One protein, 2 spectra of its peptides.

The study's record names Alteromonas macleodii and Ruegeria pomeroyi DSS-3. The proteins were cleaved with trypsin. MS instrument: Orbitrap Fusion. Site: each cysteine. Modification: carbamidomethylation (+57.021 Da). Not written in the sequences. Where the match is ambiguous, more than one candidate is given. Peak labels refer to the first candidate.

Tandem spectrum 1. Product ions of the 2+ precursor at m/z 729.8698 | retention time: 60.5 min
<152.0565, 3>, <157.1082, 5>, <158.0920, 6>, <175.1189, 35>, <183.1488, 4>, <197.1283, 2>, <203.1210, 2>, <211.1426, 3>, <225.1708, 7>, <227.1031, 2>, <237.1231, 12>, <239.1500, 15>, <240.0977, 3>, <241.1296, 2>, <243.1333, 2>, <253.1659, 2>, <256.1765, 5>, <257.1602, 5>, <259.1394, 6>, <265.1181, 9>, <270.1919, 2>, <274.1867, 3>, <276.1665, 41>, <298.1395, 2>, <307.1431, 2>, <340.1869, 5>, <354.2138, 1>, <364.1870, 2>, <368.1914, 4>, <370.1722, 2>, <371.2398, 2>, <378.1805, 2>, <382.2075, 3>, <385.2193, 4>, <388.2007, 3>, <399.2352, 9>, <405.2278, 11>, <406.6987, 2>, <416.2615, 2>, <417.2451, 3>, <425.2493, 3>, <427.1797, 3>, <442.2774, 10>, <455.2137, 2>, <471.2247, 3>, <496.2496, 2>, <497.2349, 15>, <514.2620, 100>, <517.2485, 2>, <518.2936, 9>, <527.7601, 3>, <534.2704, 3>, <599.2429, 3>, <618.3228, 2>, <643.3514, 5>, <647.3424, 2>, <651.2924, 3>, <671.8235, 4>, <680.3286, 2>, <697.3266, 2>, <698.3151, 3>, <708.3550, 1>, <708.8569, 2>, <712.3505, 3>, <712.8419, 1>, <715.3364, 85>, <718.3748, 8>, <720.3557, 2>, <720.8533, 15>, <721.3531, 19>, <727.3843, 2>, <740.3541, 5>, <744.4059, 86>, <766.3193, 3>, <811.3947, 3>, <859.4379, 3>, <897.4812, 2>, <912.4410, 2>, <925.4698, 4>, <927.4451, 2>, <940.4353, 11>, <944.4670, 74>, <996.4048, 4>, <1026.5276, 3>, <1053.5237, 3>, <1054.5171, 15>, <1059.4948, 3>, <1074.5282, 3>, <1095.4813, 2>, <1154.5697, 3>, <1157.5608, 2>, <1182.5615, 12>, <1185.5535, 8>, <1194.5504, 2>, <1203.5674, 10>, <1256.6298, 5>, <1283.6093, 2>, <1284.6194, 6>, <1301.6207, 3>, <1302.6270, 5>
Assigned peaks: 175.1189 -> y1; 274.1867 -> y2; 405.2278 -> y3; 534.2704 -> y4; 744.4059 -> y6; 859.4379 -> y7; 1074.5282 -> y9; 1203.5674 -> y10; 256.1765 -> b2; 385.2193 -> b3; 715.3364 -> b6; 406.6987 -> b7++; 925.4698 -> b8; 1054.5171 -> b9; 527.7601 -> b9++; 1185.5535 -> b10; 1284.6194 -> b11; 157.1082 -> y1-H2O; 158.0920 -> y1-NH3; 257.1602 -> y2-NH3; 388.2007 -> y3-NH3; 517.2485 -> y4-NH3; 727.3843 -> y6-NH3; 671.8235 -> y11-NH3++; 239.1500 -> b2-NH3; 368.1914 -> b3-NH3; 496.2496 -> b4-NH3; 697.3266 -> b6-H2O; 698.3151 -> b6-NH3; 897.4812 -> a8; 1026.5276 -> a9; 1157.5608 -> a10; 1256.6298 -> a11; 721.3531 -> parent-NH3++; 183.1488 -> int. PI-CO; 211.1426 -> int. PI; 243.1333 -> int. IE; 340.1869 -> int. PIE; 455.2137 -> int. DPIE; 471.2247 -> int. PIEM
Top hit: VREQSDPIEMVR
Match confidence: almost certain, 99%

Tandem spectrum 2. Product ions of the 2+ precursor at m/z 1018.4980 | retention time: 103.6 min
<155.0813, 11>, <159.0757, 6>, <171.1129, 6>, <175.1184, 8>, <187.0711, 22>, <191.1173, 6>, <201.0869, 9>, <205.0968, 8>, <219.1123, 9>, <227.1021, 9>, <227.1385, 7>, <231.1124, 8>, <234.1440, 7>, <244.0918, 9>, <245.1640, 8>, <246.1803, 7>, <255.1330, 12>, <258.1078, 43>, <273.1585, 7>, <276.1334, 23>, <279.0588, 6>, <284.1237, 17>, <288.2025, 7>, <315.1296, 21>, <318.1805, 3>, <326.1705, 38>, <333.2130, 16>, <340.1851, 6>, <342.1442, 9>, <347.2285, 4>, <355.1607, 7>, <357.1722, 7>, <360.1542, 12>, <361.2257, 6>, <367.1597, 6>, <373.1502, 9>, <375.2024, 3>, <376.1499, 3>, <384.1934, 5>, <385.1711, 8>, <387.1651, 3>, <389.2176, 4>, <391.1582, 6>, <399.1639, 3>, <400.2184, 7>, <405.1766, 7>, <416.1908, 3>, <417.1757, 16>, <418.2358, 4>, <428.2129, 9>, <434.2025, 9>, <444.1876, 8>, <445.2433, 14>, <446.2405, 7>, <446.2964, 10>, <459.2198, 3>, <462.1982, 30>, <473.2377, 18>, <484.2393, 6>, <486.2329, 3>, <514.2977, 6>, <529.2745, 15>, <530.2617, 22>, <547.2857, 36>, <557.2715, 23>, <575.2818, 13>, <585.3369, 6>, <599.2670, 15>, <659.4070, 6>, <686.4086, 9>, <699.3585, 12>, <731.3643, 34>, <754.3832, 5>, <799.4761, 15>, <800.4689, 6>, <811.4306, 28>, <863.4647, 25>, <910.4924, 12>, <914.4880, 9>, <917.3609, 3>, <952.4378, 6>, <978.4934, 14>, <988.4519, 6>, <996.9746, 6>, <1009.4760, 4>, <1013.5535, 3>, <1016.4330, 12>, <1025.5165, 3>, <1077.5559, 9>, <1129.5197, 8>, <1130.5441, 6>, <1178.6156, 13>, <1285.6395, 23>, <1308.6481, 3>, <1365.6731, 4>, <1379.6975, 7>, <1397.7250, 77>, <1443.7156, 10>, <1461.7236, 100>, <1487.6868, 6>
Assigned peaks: 246.1803 -> y2; 333.2130 -> y3; 446.2964 -> y4; 659.4070 -> y6; 863.4647 -> y8; 978.4934 -> y9; 1077.5559 -> y10; 1178.6156 -> y11; 1461.7236 -> y14; 731.3643 -> y14++; 187.0711 -> b2; 258.1078 -> b3; 405.1766 -> b4; 462.1982 -> b5; 575.2818 -> b6; 914.4880 -> y9-CH4SO; 1397.7250 -> y14-CH4SO; 1443.7156 -> y14-H2O; 387.1651 -> b4-H2O; 444.1876 -> b5-H2O; 557.2715 -> b6-H2O; 159.0757 -> a2; 434.2025 -> a5; 547.2857 -> a6; 276.1334 -> int. AFG; 284.1237 -> int. PGE; 318.1805 -> int. FGI; 385.1711 -> int. PGET; 389.2176 -> int. AFGI; 484.2393 -> int. PGETV; 599.2670 -> int. PGETVD
Top hit: GEAFGIPGETVDGM(ox)NVLSVK
Match confidence: almost certain, 99%
Apparently also in the isolation window: EFTGISDPYDVPEAPELR/2 at m/z 1017.98, with 175.1184 -> y1; 288.2025 -> y2; 514.2977 -> y4; 585.3369 -> y5; 811.4306 -> y7; 910.4924 -> y8; 1285.6395 -> y11

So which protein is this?
Pyruvate dehydrogenase E1 component subunit alpha (pdhA, Q5LR89, Ruegeria pomeroyi).

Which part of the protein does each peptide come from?
GEAFGIPGETVDGMNVLSVK (205-224), VREQSDPIEMVR (270-281).

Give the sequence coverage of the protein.
Residue count: 32 covered of 330 total (10%).